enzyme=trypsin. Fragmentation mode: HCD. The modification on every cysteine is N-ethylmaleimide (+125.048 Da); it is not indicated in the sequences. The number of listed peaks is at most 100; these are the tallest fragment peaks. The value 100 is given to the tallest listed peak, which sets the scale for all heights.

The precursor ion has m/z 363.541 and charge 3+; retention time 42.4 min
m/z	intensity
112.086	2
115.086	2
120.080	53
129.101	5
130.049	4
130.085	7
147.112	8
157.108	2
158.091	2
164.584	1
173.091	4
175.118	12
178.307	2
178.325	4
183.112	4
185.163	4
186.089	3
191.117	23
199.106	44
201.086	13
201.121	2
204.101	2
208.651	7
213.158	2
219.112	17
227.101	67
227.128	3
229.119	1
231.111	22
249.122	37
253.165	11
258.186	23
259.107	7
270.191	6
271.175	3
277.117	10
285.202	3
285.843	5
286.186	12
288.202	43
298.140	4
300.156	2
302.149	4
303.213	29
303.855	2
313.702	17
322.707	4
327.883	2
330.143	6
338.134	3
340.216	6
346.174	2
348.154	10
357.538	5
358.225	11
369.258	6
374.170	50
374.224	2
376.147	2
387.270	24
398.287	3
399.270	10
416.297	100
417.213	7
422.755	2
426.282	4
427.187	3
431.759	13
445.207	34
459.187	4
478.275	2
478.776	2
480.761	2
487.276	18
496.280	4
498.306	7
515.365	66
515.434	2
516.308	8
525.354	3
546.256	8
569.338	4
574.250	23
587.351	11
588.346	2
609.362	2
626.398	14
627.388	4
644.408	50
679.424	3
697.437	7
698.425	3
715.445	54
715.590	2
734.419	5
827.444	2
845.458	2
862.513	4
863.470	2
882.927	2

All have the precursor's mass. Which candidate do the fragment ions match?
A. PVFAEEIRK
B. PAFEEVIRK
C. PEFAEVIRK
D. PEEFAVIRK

Option C. Totals of matched b and y ions: 5 for A, 11 for B, 17 for C and 11 for D.

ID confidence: 99%
Labelled peaks:
| m/z | ion |
|---|---|
| 112.086 | imm. R-NH3 |
| 120.080 | imm. F |
| 129.101 | y(1)-H2O |
| 130.085 | y(1)-NH3 |
| 147.112 | y(1) |
| 173.091 | int AE-CO |
| 185.163 | int VI-CO |
| 191.117 | int FA-CO |
| 199.106 | a(2) |
| 201.086 | int AE |
| 201.121 | int EV-CO |
| 208.651 | y(3)++ |
| 213.158 | int VI |
| 219.112 | int FA |
| 227.101 | b(2) |
| 229.119 | int EV |
| 249.122 | int EF-CO |
| 258.186 | y(4)++ |
| 259.107 | int EF-H2O |
| 270.191 | int IR |
| 277.117 | int EF |
| 285.202 | y(2)-H2O |
| 286.186 | y(2)-NH3 |
| 300.156 | int AEV |
| 303.213 | y(2) |
| 313.702 | y(5)-H2O++ |
| 322.707 | y(5)++ |
| 330.143 | int EFA-H2O |
| 346.174 | a(3) |
| 348.154 | int EFA |
| 357.538 | prec-H2O+++ |
| 358.225 | y(6)++ |
| 369.258 | int VIR |
| 374.170 | b(3) |
| 398.287 | y(3)-H2O |
| 399.270 | y(3)-NH3 |
| 416.297 | y(3) |
| 417.213 | a(4) |
| 422.755 | y(7)-H2O++ |
| 431.759 | y(7)++ |
| 445.207 | b(4) |
| 487.276 | y(8)-H2O++ |
| 496.280 | y(8)++ |
| 515.365 | y(4) |
| 546.256 | a(5) |
| 574.250 | b(5) |
| 626.398 | y(5)-H2O |
| 644.408 | y(5) |
| 697.437 | y(6)-H2O |
| 715.445 | y(6) |
| 862.513 | y(7) |